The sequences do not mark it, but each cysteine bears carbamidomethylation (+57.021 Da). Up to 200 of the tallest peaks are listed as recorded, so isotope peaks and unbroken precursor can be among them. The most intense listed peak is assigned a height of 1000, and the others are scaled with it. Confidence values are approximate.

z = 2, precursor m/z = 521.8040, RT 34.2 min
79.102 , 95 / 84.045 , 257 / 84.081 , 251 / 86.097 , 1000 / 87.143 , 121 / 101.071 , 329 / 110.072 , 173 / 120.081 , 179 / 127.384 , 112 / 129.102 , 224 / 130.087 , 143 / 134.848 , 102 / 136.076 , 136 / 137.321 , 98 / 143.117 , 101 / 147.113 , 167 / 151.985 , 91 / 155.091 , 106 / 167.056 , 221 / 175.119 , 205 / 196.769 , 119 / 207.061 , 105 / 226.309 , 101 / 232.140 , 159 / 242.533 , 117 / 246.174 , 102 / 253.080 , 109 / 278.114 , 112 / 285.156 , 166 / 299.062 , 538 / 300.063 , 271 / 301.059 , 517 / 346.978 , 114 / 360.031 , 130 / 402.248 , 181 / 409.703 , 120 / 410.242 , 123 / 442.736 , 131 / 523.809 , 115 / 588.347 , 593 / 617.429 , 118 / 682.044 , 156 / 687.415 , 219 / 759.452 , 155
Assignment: VGQAVSVAVGR
Certainty: 99%
Could also be: none in contention
Intensity explained: 27% | Bond coverage: 6 of 10 | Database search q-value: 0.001 | Observed mass: 1041.593 Da | Order not shown by the fragments: V1-Q3, S6-V7, A8-V9
Fragment assignments:
- y1, 175.12
- y2, 232.14
- y4, 402.25
- y6, 588.35
- y7, 687.42
- b3, 285.16
- a2, 129.10
- Imm-Q-NH3, 84.05
- Imm-Q, 101.07

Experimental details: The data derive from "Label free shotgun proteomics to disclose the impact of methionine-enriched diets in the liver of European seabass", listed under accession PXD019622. The sample was sourced from Dicentrarchus labrax. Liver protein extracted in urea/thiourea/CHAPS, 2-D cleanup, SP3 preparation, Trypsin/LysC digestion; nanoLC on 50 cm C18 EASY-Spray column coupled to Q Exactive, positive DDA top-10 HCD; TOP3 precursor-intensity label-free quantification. The sample: material: liver; time: 85 days of feeding. Protease used: trypsin. The peptides were measured on Q Exactive.